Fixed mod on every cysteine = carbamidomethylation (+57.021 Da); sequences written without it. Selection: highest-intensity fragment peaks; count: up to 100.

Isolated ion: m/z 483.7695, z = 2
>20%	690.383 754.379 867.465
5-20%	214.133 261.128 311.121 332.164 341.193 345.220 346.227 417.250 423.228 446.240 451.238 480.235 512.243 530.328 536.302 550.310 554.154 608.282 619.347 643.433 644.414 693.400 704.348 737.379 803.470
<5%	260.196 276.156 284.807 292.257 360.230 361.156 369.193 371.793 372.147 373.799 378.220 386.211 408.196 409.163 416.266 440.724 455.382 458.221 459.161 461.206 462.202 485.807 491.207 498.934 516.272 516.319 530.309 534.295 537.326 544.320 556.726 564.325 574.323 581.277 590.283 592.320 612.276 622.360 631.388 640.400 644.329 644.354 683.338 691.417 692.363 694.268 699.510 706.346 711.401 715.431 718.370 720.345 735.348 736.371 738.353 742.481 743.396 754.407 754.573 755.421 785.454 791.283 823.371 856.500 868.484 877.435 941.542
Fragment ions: 276.16 y2 +EK, 423.23 y3 +F, 536.30 y4 +I, 683.34 y5 +M[Oxidation], 754.38 y6 +A, 867.47 y7 +L, 544.32 b5, 619.35 y5-CH4SO, 690.38 y6-CH4SO, 736.37 y6-H2O, 803.47 y7-CH4SO, 516.32 a5, 332.16 int. LAM[Oxidation], 408.20 int. M[Oxidation]IF
Proposed sequence: VLAM[Oxidation]IFEK
Reliability: 99%
Could also be: none in contention
Modifications: oxidation on M4
Molecular formula: C45H75N9O12S
Theoretical neutral mass: 965.5256 Da
Precursor error: -1.2 ppm
Explained intensity: 45%
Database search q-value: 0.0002

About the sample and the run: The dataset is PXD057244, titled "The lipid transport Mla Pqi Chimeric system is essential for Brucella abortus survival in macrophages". The sample analysed here came from Brucella abortus. Conditions of this sample: material: cell lysate; extract: Strep-tag affinity pull-down of MpcA (MagStrep XT beads). Protein digestion was performed with trypsin. Acquisition was done on timsTOF Pro.